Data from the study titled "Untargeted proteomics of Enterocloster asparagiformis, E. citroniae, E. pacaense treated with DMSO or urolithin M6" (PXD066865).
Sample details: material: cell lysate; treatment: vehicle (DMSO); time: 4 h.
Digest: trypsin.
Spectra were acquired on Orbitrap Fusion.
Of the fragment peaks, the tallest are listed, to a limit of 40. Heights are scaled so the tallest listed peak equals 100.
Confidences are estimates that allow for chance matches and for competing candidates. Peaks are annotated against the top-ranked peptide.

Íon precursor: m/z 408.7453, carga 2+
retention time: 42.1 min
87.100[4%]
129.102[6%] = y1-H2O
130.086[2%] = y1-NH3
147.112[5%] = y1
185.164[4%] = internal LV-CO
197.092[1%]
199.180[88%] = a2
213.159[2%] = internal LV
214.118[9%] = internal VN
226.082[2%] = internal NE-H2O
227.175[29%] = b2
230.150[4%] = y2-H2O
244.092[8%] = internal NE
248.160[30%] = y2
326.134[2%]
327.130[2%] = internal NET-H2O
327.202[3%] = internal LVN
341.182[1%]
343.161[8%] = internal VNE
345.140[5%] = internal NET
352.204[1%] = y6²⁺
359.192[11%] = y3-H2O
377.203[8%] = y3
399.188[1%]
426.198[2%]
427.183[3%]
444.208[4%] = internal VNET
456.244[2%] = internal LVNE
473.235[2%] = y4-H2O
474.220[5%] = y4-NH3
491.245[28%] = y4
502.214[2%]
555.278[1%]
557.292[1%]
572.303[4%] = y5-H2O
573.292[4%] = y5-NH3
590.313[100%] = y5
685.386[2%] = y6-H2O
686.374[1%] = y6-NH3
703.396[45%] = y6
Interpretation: ILVNETK
Confidence in the match: secure
Modified residues: none
Molecular formula: C36H65N9O12
Error: +1.0 ppm
Intensity explained: 96%
Measured neutral mass: 815.476 Da
Order not shown by the fragments: none